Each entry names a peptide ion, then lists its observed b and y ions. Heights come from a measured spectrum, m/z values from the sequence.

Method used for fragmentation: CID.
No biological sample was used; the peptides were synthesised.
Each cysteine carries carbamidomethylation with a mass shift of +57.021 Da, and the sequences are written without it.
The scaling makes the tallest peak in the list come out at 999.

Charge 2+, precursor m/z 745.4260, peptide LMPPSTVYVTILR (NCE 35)
(623.364 999) y(11)++|(1245.720 34) y(11)|(688.884 13) y(12)++|(1148.667 9) y(10)|(726.385 4) b(7)|(764.466 4) y(6)|(245.132 3) b(2)|(627.317 3) b(6)|(502.335 2) y(4)|(988.517 2) b(9)|
(601.403 2) y(5)|(574.837 2) y(10)++|(889.449 1) b(8)|(863.535 1) y(7)|(342.185 1) b(3)|(1051.615 1) y(9)|(964.583 1) y(8)|(1089.565 1) b(10)|(439.237 1) b(4)|(1202.649 1) b(11)|
(1315.733 1) b(12)|(288.203 1) y(2)|(526.269 1) b(5)|(526.311 1) y(9)++|(401.287 1) y(3)|(482.795 1) y(8)++|(432.271 1) y(7)++

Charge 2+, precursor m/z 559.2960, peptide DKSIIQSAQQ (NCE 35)
(685.388 999) b(6)|(971.516 628) b(9)|(444.245 569) b(4)|(674.347 463) y(6)|(433.204 440) y(4)|(843.457 314) b(8)|(486.261 283) b(9)++|(772.420 179) b(7)|(874.463 159) y(8)|(275.135 132) y(2)|
(244.129 120) b(2)|(501.783 93) y(9)++|(346.172 74) y(3)|(331.161 62) b(3)|(787.431 46) y(7)|(422.232 28) b(8)++|(343.198 9) b(6)++|(279.168 8) b(5)++|(557.329 4) b(5)|(1002.558 1) y(9)

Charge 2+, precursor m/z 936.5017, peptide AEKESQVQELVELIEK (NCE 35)
(836.462 999) y(14)++|(1100.620 766) y(9)|(1414.779 690) y(12)|(1199.688 594) y(10)|(1543.821 372) y(13)|(772.384 330) b(7)|(772.414 330) y(13)++|(631.366 315) y(5)|(843.519 310) y(7)|(972.561 305) y(8)|
(1241.637 281) b(11)|(1596.848 266) b(14)|(730.435 262) y(6)|(1483.764 240) b(13)|(1327.747 239) y(11)|(458.225 236) b(4)|(900.442 235) b(8)|(1370.680 226) b(12)|(502.324 207) y(4)|(1142.569 177) b(10)|
(1029.485 155) b(9)|(673.315 135) b(6)|(389.239 124) y(3)|(1725.891 97) b(15)|(863.449 86) b(15)++|(545.257 70) b(5)|(685.844 65) b(12)++|(621.322 64) b(11)++|(742.386 55) b(13)++|(276.155 45) y(2)|
(798.928 42) b(14)++|(571.788 33) b(10)++|(329.182 28) b(3)|(1671.916 21) y(14)|(515.246 16) b(9)++|(600.348 12) y(10)++|(664.377 11) y(11)++|(486.784 9) y(8)++|(1800.959 2) y(15)|(707.893 2) y(12)++

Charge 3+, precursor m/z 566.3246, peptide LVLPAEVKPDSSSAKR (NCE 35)
(686.365 999) y(13)++|(742.907 480) y(14)++|(213.160 106) b(2)|(326.244 64) b(3)|(548.315 52) y(5)|(792.441 42) y(15)++|(637.839 29) y(12)++|(750.374 18) y(7)|(537.799 17) y(10)++|(488.265 16) y(9)++|
(474.300 14) b(9)++|(531.813 11) b(10)++|(847.427 10) y(8)|(602.320 9) y(11)++|(424.217 8) y(8)++|(722.445 8) b(7)|(461.283 7) y(4)|(494.334 7) b(5)|(318.177 6) y(6)++|(425.773 5) b(8)++|
(635.347 5) y(6)|(850.540 5) b(8)|(623.376 4) b(6)|(231.145 3) y(4)++|(423.297 3) b(4)|(662.361 3) b(13)++|(175.119 3) y(1)|(1062.619 2) b(10)|(975.522 2) y(9)|(274.661 2) y(5)++|
(374.251 2) y(3)|(375.691 2) y(7)++|(618.845 2) b(12)++|(303.214 2) y(2)|(697.880 2) b(14)++|(947.592 1) b(9)|(1074.590 1) y(10)|(1394.753 1) b(14)|(1149.651 1) b(11)

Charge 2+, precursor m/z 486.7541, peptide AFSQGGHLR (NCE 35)
(377.701 999) y(7)++|(754.395 643) y(7)|(539.305 577) y(5)|(451.236 259) y(8)++|(667.363 257) y(6)|(219.113 187) b(2)|(288.203 165) y(2)|(798.389 105) b(8)|(306.145 79) b(3)|(482.283 70) y(4)|
(685.305 68) b(7)|(425.262 65) y(3)|(175.119 61) y(1)|(334.185 40) y(6)++|(434.203 24) b(4)|(270.156 13) y(5)++|(343.156 9) b(7)++|(548.246 7) b(6)|(901.464 4) y(8)|(241.645 3) y(4)++|
(491.225 2) b(5)

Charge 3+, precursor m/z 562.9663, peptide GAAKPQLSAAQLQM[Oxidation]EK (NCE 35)
(551.249 999) y(4)|(664.333 576) y(5)|(792.392 449) y(6)|(632.854 396) b(13)++|(512.283 388) b(11)++|(770.893 362) b(15)++|(423.191 356) y(3)|(448.253 353) b(10)++|(412.735 245) b(9)++|(824.462 201) b(9)|
(863.429 198) y(7)|(706.372 179) b(14)++|(666.393 175) b(7)|(432.218 162) y(7)++|(553.309 138) b(6)|(467.737 133) y(8)++|(753.425 126) b(8)|(895.500 124) b(10)|(377.216 101) b(8)++|(328.198 95) b(4)|
(568.825 95) b(12)++|(511.253 81) y(9)++|(396.700 73) y(6)++|(200.103 67) b(3)|(934.466 65) y(8)|(332.670 58) y(5)++|(779.917 55) y(14)++|(276.128 49) y(4)++|(276.155 49) y(2)|(1023.558 48) b(11)|
(425.251 34) b(5)|(333.700 31) b(7)++|(680.350 30) y(12)++|(1136.642 28) b(12)|(744.398 25) y(13)++|(1021.498 23) y(9)|(277.158 17) b(6)++|(213.129 3) b(5)++|(567.795 3) y(10)++|(1134.582 2) y(10)|
(815.435 2) y(15)++|(212.099 2) y(3)++|(1264.701 1) b(13)

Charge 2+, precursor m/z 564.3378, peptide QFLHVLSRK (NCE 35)
(491.285 999) b(8)++|(503.330 365) y(4)|(500.309 346) y(8)++|(739.457 318) y(6)|(602.398 255) y(5)|(852.541 205) y(7)|(390.246 130) y(3)|(370.232 127) y(6)++|(625.346 115) b(5)|(389.218 114) b(3)|
(426.774 87) y(7)++|(738.430 70) b(6)|(276.134 67) b(2)|(526.277 64) b(4)|(999.610 62) y(8)|(981.563 42) b(8)|(303.214 22) y(2)|(825.462 16) b(7)|(413.235 5) b(7)++|(313.176 4) b(5)++|
(252.169 2) y(4)++

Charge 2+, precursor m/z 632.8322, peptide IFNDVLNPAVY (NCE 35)
(702.382 999) b(6)|(1083.583 975) b(10)|(563.282 945) y(5)|(816.425 673) b(7)|(449.239 665) y(4)|(984.515 421) b(9)|(589.298 322) b(5)|(676.366 260) y(6)|(281.150 94) y(2)|(182.081 80) y(1)|
(490.230 57) b(4)|(775.435 42) y(7)|(890.462 40) y(8)|(375.203 20) b(3)|(261.160 12) b(2)|(1004.505 9) y(9)|(913.478 9) b(8)|(352.187 8) y(3)|(1151.573 4) y(10)